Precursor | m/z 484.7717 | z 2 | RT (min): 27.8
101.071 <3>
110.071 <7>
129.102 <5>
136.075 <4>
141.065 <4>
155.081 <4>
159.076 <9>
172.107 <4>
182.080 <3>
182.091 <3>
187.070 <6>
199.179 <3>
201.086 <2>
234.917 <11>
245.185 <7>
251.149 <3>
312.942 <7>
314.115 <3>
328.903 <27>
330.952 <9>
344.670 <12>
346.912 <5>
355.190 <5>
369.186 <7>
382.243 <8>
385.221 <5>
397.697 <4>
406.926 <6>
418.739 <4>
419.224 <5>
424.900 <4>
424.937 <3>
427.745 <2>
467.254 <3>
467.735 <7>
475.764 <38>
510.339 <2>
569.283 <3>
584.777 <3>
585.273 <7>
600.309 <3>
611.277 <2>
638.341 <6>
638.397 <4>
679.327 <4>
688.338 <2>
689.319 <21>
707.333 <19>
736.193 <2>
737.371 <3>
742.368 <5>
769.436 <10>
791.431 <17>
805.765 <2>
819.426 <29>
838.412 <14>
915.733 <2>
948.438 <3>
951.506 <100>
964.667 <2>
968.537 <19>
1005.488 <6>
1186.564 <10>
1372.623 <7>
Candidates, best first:
1) QAMQKHLL: 99%
PTMs: none
Formula: C42H73N13O11S
Theoretical neutral mass: 967.5273 Da
Mass error: +1.6 ppm
Explained intensity: 31%
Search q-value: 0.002
Identified fragments:
101.071	a1
110.071	imm. H
172.107	a2
182.091	b2-H2O
245.185	y2
314.115	b3-NH3
382.243	y3
385.221	y6++
419.224	b7++
475.764	precursor-H2O++
510.339	y4
569.283	b5-H2O
638.397	y5
707.333	b6-NH3
769.436	y6
819.426	b7-H2O
968.537	precursor

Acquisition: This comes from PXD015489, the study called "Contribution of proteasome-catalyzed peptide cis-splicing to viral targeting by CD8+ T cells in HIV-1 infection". Taxon: Homo sapiens. Sample details: strain: C8166; material: T cell line cells; treatment: HIV-1 IIIB infection; extract: HLA class I-bound peptides (W6/32 immunoprecipitation). These are peptides measured without any protease digest. Acquisition instrument: Orbitrap Fusion Lumos.